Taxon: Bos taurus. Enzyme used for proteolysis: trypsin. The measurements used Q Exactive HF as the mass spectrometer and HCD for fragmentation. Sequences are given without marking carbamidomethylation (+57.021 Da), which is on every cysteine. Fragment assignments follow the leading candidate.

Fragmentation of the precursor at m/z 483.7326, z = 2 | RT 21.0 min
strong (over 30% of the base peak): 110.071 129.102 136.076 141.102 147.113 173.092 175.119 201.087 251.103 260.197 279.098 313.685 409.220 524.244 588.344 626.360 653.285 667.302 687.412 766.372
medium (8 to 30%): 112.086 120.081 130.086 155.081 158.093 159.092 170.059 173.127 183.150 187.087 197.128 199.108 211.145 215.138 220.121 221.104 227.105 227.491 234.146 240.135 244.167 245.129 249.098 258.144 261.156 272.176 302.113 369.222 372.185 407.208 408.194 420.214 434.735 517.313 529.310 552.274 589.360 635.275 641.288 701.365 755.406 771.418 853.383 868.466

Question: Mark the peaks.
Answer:
- 175.12: y1 +R
- 409.22: y3 +FS
- 524.24: y4 +D
- 653.29: y5 +E
- 766.37: y6 +I
- 201.09: b2 +AE
- 158.09: y1-NH3
- 635.28: y5-H2O
- 173.09: a2
- 112.09: R-NH3 immonium
- 120.08: F immonium

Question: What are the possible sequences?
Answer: AEIEDFSR (99%)

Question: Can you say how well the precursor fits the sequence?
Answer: The m/z calculates to 483.7300, so the error is +5.4 ppm.